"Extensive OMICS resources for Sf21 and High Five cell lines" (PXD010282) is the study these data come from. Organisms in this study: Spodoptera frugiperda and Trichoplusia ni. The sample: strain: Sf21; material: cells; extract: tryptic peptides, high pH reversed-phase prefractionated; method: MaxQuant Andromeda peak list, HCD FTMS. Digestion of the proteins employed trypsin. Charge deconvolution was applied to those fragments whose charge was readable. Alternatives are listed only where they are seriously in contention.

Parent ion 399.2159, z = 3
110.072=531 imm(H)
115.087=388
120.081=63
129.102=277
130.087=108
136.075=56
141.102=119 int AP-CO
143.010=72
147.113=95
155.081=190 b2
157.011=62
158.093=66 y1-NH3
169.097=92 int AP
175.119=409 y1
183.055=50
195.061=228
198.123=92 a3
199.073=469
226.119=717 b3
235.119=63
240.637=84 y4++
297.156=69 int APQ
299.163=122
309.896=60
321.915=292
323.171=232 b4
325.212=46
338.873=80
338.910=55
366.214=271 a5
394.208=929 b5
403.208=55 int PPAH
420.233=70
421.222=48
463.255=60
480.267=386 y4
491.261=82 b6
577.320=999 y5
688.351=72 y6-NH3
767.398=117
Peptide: PGAPAPQPPAHR (prob. 0.99)
Modified residues: none | Molecular formula: C53H82N18O14 | Monoisotopic mass: 1194.6258 Da | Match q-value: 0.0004 | Precursor neutral mass: 1194.626 Da | Stretches of unproven order: P1-G2, P9-H11